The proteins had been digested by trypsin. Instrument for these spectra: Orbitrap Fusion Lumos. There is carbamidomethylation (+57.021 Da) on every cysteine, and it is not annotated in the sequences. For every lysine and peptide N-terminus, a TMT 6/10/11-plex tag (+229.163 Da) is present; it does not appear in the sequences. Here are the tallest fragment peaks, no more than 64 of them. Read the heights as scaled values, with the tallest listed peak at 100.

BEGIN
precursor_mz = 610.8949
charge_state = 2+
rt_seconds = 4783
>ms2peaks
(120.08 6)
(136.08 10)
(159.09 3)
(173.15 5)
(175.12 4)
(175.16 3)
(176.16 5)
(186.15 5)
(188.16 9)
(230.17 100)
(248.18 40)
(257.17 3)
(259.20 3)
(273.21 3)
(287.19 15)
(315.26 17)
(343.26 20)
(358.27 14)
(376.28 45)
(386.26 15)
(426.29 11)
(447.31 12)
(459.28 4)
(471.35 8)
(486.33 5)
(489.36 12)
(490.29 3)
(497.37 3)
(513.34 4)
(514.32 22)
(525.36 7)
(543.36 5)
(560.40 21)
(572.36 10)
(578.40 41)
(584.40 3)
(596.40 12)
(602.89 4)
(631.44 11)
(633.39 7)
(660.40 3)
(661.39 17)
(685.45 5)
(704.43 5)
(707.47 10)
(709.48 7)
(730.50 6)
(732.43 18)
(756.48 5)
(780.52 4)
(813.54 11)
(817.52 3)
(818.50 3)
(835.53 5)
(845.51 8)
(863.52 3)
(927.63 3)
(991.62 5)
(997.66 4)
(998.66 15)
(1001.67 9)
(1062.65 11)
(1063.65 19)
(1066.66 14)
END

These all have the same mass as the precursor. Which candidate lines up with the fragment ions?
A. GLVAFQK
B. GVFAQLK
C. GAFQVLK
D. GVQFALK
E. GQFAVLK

D (GVQFALK). b and y ions matched to peaks: 3 for A, 7 for B, 5 for C, 11 for D and 5 for E.

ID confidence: very strong
Peak identities: 120.08 is immonium F; 230.17 is cleaved tag; 259.20 is a1; 287.19 is b1; 358.27 is a2; 376.28 is y1; 386.26 is b2; 471.35 is y2-H2O; 486.33 is a3; 489.36 is y2; 514.32 is b3; 560.40 is y3; 633.39 is a4; 661.39 is b4; 704.43 is a5; 707.47 is y4; 732.43 is b5; 817.52 is a6; 818.50 is y5-NH3; 835.53 is y5; 845.51 is b6